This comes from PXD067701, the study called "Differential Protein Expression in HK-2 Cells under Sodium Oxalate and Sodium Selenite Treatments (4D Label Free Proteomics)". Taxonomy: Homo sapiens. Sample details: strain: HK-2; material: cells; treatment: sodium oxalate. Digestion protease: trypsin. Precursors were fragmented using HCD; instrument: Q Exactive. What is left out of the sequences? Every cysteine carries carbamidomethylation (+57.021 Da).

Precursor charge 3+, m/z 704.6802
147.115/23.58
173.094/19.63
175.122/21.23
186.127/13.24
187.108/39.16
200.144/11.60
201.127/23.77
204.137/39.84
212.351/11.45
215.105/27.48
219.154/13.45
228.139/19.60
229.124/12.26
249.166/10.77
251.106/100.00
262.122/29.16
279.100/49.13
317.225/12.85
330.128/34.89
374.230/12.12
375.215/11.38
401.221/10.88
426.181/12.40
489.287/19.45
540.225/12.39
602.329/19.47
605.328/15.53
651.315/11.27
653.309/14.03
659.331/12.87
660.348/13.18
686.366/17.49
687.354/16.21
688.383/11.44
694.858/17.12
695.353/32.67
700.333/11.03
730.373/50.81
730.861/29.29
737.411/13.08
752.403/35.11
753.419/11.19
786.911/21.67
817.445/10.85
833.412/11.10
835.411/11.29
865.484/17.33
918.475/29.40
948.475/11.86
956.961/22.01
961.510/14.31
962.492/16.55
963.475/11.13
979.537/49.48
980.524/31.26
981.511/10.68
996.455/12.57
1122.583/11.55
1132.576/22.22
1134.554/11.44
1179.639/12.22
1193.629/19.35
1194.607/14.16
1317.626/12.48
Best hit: DYFNLAANAGNSHAMAFLGK
How sure: 90%
Close rivals: none
Modifications: none; Chemical formula: C94H138N26O28S; Precursor error: +13.9 ppm; Intensity explained: 35%; Backbone bonds with an ion: 11 of 19; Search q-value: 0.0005; Protein match: Protein sel-1 homolog 1 (SEL1L, Q9UBV2); Location: 399-418; Organism: Homo sapiens; Observed mass: 2111.019 Da; Residues whose order the peaks leave open: D1-Y2, F3-N4, N8-A9, G10-N11, S12-H13, A14-F17
Ion assignments:
y1	147.115
y2-H2O	186.127
y2-NH3	187.108
y2	204.137
a2	251.106
b2	279.100
y3	317.225
b5	653.309
y13 2+	659.331
y14 2+	694.858
y15 2+	730.373
y7	737.411
y16 2+	786.911
y17-NH3 2+	835.411
y9	961.510
y11	1132.576